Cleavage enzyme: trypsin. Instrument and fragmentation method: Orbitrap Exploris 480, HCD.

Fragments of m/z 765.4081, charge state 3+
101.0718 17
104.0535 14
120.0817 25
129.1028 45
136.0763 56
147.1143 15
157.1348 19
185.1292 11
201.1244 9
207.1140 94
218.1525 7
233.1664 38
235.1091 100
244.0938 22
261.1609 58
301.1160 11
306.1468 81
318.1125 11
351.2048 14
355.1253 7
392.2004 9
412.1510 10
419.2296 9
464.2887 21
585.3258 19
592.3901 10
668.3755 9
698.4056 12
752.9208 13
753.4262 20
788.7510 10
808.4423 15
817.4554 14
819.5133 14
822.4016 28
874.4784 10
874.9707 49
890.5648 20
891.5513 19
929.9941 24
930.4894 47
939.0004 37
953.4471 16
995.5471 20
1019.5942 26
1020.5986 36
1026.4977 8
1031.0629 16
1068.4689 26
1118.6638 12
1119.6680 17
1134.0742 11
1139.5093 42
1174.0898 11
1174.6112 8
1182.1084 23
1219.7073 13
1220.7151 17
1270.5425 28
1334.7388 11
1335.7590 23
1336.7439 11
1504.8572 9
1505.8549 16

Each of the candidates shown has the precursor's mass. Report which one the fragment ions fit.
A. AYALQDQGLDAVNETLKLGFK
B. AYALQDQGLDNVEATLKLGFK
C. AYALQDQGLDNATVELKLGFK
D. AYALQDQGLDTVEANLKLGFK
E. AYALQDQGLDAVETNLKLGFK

Pick D, AYALQDQGLDTVEANLKLGFK. Matched b and y ions per candidate: 12 for A, 12 for B, 12 for C, 15 for D and 13 for E.

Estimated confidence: 0.99
Annotated peaks:
101.0718 → imm(Q)
120.0817 → imm(F)
129.1028 → y1-H2O
136.0763 → imm(Y)
147.1143 → y1
207.1140 → a2
235.1091 → b2
301.1160 → int DQG
306.1468 → b3
351.2048 → y3
419.2296 → b4
464.2887 → y4
592.3901 → y5
752.9208 → y14(2+)
753.4262 → y14(2+) 13C
808.4423 → y15-NH3(2+)
819.5133 → y7
874.4784 → y16(2+)
929.9941 → y17-NH3(2+)
930.4894 → y17-NH3(2+) 13C
1019.5942 → y9
1118.6638 → y10
1119.6680 → y10 13C
1219.7073 → y11
1220.7151 → y11 13C
1334.7388 → y12
1504.8572 → y14
Probable co-eluting peptide: LFMADMGDFDAVAK, 2+, precursor 765.86. Ions: y2 218.1525, b2 261.1609, b3 392.2004, y8 822.4016, y9 953.4471, y10 1068.4689, y11 1139.5093